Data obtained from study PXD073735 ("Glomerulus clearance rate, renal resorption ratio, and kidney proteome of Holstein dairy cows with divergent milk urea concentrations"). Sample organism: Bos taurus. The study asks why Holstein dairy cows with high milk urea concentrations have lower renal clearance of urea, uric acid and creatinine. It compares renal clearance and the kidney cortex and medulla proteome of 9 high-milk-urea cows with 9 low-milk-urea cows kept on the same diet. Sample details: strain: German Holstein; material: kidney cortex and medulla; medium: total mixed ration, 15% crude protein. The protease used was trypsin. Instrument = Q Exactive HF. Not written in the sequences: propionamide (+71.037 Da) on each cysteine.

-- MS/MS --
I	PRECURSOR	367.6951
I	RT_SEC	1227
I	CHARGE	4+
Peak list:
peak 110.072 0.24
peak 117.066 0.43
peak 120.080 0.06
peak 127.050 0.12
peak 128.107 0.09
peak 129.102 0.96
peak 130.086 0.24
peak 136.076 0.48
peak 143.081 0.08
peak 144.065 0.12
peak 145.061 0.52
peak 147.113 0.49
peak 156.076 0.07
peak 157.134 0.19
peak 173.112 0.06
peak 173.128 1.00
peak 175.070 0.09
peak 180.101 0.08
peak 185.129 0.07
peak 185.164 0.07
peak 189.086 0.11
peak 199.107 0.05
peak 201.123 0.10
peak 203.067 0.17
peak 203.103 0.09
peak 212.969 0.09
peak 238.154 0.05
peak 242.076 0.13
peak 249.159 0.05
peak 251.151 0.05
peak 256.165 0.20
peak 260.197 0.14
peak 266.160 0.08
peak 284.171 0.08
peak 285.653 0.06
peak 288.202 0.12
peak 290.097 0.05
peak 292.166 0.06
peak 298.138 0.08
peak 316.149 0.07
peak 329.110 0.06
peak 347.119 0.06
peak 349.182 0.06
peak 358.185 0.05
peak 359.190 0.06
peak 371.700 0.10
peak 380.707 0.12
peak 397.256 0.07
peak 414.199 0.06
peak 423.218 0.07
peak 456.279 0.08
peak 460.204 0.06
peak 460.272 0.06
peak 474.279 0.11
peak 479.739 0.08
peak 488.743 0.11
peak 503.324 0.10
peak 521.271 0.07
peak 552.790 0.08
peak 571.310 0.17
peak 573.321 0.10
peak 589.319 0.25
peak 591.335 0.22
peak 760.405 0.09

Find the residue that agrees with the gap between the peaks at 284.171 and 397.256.
A gap of 113.085 fits leucine or isoleucine (L/I), residue mass 113.084.

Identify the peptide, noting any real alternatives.
  SIYKDTPEHLHK, probability 0.99

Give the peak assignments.
imm. H (110.072), y1-H2O (129.102), y1-NH3 (130.086), imm. Y (136.076), y1 (147.113), a2 (173.128), b2 (201.123), y2-H2O (266.160), y2 (284.171), y6-H2O^2 (371.700), y6^2 (380.707), y3 (397.256), y10^3 (423.218), y8-H2O^2 (479.739), y8^2 (488.743), y9^2 (552.790), y6 (760.405)